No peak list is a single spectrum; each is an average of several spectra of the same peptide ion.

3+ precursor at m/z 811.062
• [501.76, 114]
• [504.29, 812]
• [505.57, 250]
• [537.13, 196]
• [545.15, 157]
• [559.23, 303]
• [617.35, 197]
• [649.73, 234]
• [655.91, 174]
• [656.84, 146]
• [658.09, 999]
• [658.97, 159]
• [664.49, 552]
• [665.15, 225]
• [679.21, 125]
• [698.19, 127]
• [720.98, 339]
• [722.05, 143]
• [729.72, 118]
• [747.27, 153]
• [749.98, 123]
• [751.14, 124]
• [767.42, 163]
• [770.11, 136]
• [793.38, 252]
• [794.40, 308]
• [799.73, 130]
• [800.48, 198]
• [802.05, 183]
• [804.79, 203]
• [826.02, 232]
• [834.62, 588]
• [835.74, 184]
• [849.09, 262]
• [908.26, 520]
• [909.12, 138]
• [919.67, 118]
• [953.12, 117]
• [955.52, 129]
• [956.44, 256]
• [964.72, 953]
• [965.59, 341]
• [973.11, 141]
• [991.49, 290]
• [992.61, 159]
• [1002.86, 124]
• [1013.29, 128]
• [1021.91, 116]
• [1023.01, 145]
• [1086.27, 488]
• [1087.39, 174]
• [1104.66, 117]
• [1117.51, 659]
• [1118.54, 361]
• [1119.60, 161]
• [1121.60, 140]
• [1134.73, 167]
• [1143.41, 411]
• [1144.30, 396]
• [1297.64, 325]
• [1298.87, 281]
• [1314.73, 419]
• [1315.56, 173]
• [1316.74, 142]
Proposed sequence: FDTHNNDC[+57.0215]IPIINLFLNENK, very high
Chemical formula: C107H163N29O34S; Intensity explained: 52%; Backbone bonds with an ion: 9 of 19; Order not shown by the fragments: F1-D7, C8-I9, P10-I11, N13-L14, N17-E18
Annotated peaks:
y4: 504.29
b9++: 559.23
y5: 617.35
y11++: 658.09
b11++: 664.49
b12++: 720.98
y13++: 794.40
b14++: 834.62
b15++: 908.26
b16++: 964.72
y8: 991.49
y8 iso1: 992.61
b18++: 1086.27
y9: 1104.66
b9: 1117.51
b9 iso1: 1118.54
b19++: 1143.41
y11: 1314.73
y11 iso1: 1315.56

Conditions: The sample was sourced from Plasmodium falciparum. MS2 fragmentation method: CID. Fragment tolerance: 0.5 m/z.